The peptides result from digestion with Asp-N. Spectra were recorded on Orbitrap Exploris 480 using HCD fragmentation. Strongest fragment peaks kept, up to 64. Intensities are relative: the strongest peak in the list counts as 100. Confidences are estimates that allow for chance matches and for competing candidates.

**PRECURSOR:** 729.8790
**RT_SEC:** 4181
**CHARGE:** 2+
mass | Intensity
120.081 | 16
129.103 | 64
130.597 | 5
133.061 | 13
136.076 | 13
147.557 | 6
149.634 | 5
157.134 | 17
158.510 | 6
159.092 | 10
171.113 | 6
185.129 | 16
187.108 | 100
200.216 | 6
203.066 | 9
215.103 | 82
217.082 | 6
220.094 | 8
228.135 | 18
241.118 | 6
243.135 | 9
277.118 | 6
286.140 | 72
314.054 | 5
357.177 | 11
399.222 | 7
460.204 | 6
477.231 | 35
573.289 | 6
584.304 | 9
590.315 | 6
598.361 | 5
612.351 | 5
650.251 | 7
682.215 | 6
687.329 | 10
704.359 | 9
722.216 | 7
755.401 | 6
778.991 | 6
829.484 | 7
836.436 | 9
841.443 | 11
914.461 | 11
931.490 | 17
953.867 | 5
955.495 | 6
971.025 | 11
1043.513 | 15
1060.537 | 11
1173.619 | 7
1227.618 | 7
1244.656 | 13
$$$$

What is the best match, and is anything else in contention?
DVALENLNLKESN
Match confidence: almost certain, 99%

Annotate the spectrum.
a2 = 187.11, b2 = 215.10, b3 = 286.14, y4 = 477.23, NL internal = 228.14, AL-CO internal = 157.13, y8 = 931.49, AL internal = 185.13, y9-NH3 = 1043.51, y1 = 133.06, y11 = 1244.66, y8-NH3 = 914.46, y9 = 1060.54, LEN internal = 357.18, y6-NH3 = 687.33, y2-NH3 = 203.07, y6 = 704.36, LE internal = 243.14, y2 = 220.09, y10 = 1173.62, y11-NH3 = 1227.62, b4 = 399.22, y4-NH3 = 460.20, y5 = 590.32, y5-NH3 = 573.29, ES internal = 217.08, b7 = 755.40, VA internal = 171.11

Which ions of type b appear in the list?
b2, b3, b4 and b7.

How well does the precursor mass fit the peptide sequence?
The m/z calculates to 729.8754, so the error is +5.0 ppm.

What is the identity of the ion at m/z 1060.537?
The identity of the m/z 1060.537 peak is y9: the last 9 residues (ENLNLKESN), charge 1+.

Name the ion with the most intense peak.
The ion a2 gives the peak at m/z 187.108; it corresponds to the first 2 residues (DV), charge 1+, minus CO.